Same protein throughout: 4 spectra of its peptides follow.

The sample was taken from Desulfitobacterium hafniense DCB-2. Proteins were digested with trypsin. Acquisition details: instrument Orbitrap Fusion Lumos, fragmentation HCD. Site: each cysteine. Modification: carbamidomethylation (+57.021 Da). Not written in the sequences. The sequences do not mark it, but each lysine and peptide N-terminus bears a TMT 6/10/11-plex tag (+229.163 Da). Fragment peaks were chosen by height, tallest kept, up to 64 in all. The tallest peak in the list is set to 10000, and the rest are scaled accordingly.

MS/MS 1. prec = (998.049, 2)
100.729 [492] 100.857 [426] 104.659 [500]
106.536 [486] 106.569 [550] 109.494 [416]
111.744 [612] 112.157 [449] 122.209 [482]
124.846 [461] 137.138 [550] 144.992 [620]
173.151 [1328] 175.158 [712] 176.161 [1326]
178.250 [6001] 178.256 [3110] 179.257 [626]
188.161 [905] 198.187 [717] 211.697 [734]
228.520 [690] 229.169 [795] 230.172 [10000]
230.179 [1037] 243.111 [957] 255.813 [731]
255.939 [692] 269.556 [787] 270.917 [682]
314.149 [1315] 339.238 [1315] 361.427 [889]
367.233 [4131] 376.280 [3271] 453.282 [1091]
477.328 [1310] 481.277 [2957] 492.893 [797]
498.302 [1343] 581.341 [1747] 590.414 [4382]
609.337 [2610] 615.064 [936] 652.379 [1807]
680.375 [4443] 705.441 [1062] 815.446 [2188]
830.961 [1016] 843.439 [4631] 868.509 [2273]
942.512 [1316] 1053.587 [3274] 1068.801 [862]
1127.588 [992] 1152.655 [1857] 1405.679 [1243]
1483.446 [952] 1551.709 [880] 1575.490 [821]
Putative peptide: HNQAYVGQYDLTK, confident, 99%
Interpreted peaks:
230.172	tag ion
243.111	int. NQ
314.149	int. NQA
339.238	a1
367.233	b1
376.280	y1
453.282	a2
477.328	y2
481.277	b2
581.341	a3
590.414	y3
609.337	b3
652.379	a4
680.375	b4
705.441	y4
815.446	a5
843.439	b5
868.509	y5
942.512	b6
1053.587	y7
1127.588	b8
1152.655	y8
1405.679	b10

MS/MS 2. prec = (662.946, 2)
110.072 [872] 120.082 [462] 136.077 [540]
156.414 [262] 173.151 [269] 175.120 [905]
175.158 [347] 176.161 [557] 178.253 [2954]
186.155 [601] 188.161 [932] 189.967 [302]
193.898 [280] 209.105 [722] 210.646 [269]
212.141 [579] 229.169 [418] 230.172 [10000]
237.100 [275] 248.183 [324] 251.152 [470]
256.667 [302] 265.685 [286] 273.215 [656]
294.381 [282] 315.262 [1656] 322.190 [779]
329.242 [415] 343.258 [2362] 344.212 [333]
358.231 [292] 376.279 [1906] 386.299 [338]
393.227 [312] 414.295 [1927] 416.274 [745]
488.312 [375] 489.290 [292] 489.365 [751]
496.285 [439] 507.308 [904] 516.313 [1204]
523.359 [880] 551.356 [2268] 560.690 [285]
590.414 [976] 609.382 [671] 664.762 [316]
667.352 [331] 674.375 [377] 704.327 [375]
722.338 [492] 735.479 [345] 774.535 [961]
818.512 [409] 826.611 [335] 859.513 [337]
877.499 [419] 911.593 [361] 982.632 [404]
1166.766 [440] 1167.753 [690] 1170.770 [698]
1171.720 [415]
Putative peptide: IAHLATIK, confident, 99%
Interpreted peaks:
110.072	Imm-H
230.172	tag ion
315.262	a1
322.190	int. AHL
343.258	b1
376.279	y1
386.299	a2
393.227	int. AHLA
414.295	b2
489.365	y2
523.359	a3
551.356	b3
590.414	y3
735.479	b5
774.535	y5
818.512	b6-H2O
911.593	y6
982.632	y7

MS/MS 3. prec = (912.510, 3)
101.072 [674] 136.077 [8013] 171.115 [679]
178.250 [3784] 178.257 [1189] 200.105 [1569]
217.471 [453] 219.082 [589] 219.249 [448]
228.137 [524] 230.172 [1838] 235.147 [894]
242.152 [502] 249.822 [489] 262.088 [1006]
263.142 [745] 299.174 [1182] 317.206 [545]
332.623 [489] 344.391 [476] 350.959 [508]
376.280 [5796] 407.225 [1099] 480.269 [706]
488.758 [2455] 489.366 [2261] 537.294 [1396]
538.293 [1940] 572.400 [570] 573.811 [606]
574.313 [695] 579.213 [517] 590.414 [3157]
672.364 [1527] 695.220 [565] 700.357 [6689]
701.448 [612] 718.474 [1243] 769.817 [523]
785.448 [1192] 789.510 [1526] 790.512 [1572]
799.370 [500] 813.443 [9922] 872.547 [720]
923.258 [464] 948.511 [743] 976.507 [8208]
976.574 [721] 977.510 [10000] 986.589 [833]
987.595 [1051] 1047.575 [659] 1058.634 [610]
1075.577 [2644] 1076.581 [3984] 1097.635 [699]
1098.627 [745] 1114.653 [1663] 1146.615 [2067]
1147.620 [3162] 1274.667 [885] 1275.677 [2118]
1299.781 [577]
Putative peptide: SYGYIYVAQVALGANM(ox)AQTIK, confident, 99%
Interpreted peaks:
101.072	Imm-Q
136.077	Imm-Y
171.115	int. VA
200.105	int. AQ
219.082	int. M(ox)A
228.137	int. QV
230.172	tag ion
235.147	int. YV-CO
242.152	int. ALG
262.088	int. NM(ox)
263.142	int. YV
299.174	int. VAQ
317.206	b1
376.280	y1
480.269	b2
489.366	y2
537.294	b3
572.400	y3-H2O
590.414	y3
672.364	a4
700.357	b4
701.448	y4-NH3
718.474	y4
785.448	a5
789.510	y5
813.443	b5
872.547	y6-CH4SO
948.511	a6
976.507	b6
977.510	b6 isotope
986.589	y7-CH4SO
1047.575	a7
1075.577	b7
1114.653	y9-CH4SO
1146.615	b8
1274.667	b9

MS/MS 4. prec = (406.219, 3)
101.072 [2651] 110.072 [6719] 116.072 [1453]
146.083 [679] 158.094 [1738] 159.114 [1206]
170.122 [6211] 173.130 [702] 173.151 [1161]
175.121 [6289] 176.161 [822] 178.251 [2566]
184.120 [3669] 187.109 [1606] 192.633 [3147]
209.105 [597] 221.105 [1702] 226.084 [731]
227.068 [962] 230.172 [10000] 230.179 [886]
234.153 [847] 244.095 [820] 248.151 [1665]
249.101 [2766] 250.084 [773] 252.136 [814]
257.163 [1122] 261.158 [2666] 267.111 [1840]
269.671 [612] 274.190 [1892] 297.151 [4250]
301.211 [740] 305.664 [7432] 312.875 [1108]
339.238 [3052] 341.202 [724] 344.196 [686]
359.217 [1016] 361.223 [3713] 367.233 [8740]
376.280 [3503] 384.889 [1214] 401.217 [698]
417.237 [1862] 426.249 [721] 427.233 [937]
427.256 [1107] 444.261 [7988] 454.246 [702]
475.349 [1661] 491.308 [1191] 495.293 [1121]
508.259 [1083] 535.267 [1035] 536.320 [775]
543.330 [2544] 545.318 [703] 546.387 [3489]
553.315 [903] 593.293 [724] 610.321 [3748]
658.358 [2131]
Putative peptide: HQDVM(ox)SVR, confident, 99%
Interpreted peaks:
101.072	Imm-Q
110.072	Imm-H
158.094	y1-NH3
159.114	int. SV-CO
175.121	y1
184.120	b1^2+
187.109	int. SV
230.172	tag ion
244.095	int. QD
248.151	b2^2+
257.163	y2-NH3
274.190	y2
297.151	b3-NH3^2+
305.664	b3^2+
339.238	a1
344.196	y3-NH3
361.223	y3
367.233	b1
384.889	parent-CH4SO^3+
444.261	y4-CH4SO
495.293	b2
508.259	y4
543.330	y5-CH4SO
593.293	b3-NH3
610.321	b3
658.358	y6-CH4SO

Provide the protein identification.
Pyruvate:ferredoxin oxidoreductase (Dhaf_0054, B8FY18).

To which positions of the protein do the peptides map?
HQDVMSVR (126-133), IAHLATIK (154-161), HNQAYVGQYDLTK (488-500), SYGYIYVAQVALGANMAQTIK (1035-1055).

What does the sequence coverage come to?
50 of its 1176 residues (4%).